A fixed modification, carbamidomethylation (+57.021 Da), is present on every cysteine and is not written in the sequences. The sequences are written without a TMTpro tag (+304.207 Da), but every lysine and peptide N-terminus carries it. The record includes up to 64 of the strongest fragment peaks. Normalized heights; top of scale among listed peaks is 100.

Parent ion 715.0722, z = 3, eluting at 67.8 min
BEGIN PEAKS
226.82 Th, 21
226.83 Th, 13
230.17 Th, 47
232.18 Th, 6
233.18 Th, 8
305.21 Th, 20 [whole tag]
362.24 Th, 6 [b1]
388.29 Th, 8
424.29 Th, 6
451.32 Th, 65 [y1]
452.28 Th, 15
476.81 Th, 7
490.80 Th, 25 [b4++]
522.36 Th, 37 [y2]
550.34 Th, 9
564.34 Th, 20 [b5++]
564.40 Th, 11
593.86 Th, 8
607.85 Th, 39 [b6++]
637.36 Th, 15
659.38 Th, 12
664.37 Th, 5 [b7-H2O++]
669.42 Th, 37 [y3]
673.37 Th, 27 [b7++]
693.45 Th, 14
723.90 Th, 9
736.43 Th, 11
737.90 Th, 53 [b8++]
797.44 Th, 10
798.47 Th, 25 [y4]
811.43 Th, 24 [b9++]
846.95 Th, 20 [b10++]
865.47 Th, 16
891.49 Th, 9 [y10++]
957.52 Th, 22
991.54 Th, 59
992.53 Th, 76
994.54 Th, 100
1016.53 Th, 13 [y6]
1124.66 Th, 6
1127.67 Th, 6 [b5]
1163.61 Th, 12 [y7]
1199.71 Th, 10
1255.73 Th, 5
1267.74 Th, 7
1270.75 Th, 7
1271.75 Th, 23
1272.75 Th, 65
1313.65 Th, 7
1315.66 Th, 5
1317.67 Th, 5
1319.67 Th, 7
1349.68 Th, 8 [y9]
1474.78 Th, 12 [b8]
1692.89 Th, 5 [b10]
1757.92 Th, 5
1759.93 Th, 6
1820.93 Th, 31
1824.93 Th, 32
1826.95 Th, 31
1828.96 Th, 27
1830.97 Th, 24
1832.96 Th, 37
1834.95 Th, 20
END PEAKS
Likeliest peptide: GKGEFSMEFAK
Confidence: near certain, 99%
Molecular formula: C79[13C]21H158N16[15N]6O26S; Bonds covered: 9 of 10; From protein: Elongation factor G 2 (fusA2, Q6MP77); Location: 667-677; Organism: Bdellovibrio bacteriovorus; Residues whose order the peaks leave open: G3-E4
Looks chimeric with: FGQVELK/2 at m/z 714.94, with y2 = 564.40, b3 = 637.36, y3 = 693.45, b4 = 736.43, b5 = 865.47

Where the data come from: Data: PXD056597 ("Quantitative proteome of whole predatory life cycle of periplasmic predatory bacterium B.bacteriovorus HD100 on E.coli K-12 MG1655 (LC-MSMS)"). The sample is from Bdellovibrio bacteriovorus HD100. Peptides were generated by digestion with trypsin. The peptides were measured on Orbitrap Fusion Lumos.